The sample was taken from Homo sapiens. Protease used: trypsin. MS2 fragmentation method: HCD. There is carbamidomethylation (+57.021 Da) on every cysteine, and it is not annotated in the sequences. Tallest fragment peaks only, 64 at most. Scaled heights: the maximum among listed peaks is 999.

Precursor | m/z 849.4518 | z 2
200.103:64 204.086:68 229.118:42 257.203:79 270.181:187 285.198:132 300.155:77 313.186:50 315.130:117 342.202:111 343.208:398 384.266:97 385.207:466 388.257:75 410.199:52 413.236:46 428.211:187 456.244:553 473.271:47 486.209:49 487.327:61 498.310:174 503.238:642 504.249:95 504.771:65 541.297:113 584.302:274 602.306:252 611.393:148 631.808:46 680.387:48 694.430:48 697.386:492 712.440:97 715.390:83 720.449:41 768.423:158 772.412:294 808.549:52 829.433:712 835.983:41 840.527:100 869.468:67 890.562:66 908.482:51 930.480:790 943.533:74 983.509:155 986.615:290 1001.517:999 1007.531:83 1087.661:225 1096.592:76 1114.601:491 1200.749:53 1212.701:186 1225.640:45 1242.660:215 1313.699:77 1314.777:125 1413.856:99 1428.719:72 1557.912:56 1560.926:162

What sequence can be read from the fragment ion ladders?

The precursor has m/z 849.4518 and charge 2+, which gives a neutral mass of 1696.889 Da.

y series | from C-terminus | start H2O + H+ (19.018):
y? 343.208: +324.190 = an unread stretch
y? 503.238: +160.030 = C(+57.02)
y? 602.306: +99.068 = V
y? 715.390: +113.084 = L/I
y? 772.412: +57.022 = G
y? 829.433: +57.021 = G
y? 930.480: +101.047 = T
y? 1001.517: +71.037 = A
y? 1114.601: +113.084 = L/I
y? 1242.660: +128.059 = Q
y? 1313.699: +71.039 = A
y? 1428.719: +115.020 = D
Beyond the last y ion, up to the whole peptide (MH+): 269.18 = maybe L/I + R; order not shown

b series, read from the N-terminus, beginning at a proton (1.007):
b2 270.181: +269.174 = maybe L/I + R; order not shown
b3 385.207: +115.026 = D
b4 456.244: +71.037 = A
b5 584.302: +128.058 = Q
b6 697.386: +113.084 = L/I
b7 768.423: +71.037 = A
b8 869.468: +101.045 = T
b? 983.509: +114.041 = a mass that would fit N, or G + G
b? 1096.592: +113.083 = L/I

So far the sequence reads <269.174>DAQLATGGLVC<324.190>, with masses in place of the unread parts. Mass does not tell L from I, so L stands for either.

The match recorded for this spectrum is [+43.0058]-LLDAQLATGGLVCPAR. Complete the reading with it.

269.174 Da is [+43.0058]-LL, whose residues add up to 269.174.
324.190 Da is PAR, whose residues add up to 324.191.
Calculated mass 1696.893 Da; observed 1696.889 Da.

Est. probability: 99%
Marked peaks:
| m/z | ion |
|---|---|
| 343.208 | y_3 |
| 503.238 | y_4 |
| 602.306 | y_5 |
| 715.390 | y_6 |
| 772.412 | y_7 |
| 829.433 | y_8 |
| 930.480 | y_9 |
| 1001.517 | y_10 |
| 1114.601 | y_11 |
| 1242.660 | y_12 |
| 1313.699 | y_13 |
| 1428.719 | y_14 |
| 270.181 | b_2 |
| 385.207 | b_3 |
| 456.244 | b_4 |
| 584.302 | b_5 |
| 697.386 | b_6 |
| 768.423 | b_7 |
| 869.468 | b_8 |
| 983.509 | b_10 |
| 1096.592 | b_11 |
| 486.209 | y_4-NH3 |
| 1225.640 | y_12-NH3 |
| 908.482 | b_9-H2O |
| 200.103 | internal-AQ |
| 229.118 | internal-LD |
| 300.155 | internal-LDA |
| 313.186 | internal-AQL |
| 315.130 | internal-DAQ |
| 428.211 | internal-LDAQ |